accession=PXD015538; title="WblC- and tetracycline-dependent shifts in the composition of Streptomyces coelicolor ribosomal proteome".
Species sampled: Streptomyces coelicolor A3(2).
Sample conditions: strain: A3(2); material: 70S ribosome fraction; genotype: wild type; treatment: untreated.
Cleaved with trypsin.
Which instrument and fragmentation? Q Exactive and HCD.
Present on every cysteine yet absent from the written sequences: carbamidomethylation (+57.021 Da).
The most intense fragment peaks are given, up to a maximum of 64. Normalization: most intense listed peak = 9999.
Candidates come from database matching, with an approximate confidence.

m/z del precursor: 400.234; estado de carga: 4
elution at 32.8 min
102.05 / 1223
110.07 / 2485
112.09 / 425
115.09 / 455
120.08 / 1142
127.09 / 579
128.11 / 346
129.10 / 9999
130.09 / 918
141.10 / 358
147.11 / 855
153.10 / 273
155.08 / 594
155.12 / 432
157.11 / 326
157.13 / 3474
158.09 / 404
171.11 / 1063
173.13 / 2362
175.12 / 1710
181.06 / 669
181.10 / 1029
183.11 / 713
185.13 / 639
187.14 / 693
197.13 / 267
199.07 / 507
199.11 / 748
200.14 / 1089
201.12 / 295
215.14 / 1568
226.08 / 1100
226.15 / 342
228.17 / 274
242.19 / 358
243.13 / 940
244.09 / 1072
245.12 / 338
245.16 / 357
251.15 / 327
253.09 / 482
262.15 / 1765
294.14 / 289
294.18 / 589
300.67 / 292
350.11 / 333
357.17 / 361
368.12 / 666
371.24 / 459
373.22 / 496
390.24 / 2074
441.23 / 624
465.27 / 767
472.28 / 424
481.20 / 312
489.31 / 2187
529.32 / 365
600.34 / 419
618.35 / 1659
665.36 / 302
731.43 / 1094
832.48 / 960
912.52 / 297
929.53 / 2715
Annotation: y1 (175.12); y2 (262.15); y3 (390.24); y4 (489.31); y4^2 (245.16); y5 (618.35); y6 (731.43); y7 (832.48); y8 (929.53); y8^2 (465.27); y9^2 (529.32); b2 (185.13); y1-H2O (157.11); y1-NH3 (158.09); y2-NH3 (245.12); y3-NH3 (373.22); y5-H2O (600.34); y5-H2O^2 (300.67); y8-NH3 (912.52); a2 (157.13); internal LEN (357.17); internal PTLE (441.23); imm(E) (102.05); imm(R-NH3) (112.09)
Putative IDs:
- ALENIKPTLEVKSR | 99%
Calculated monoisotopic mass: 1596.9199 Da
Matched intensity: 40%
Bond coverage: 10 of 13
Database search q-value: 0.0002
From protein: Small ribosomal subunit protein uS7 (rspG, Q9L0K4)
Taxon: Streptomyces coelicolor
Order not shown by the fragments: A1-L2, E3-I5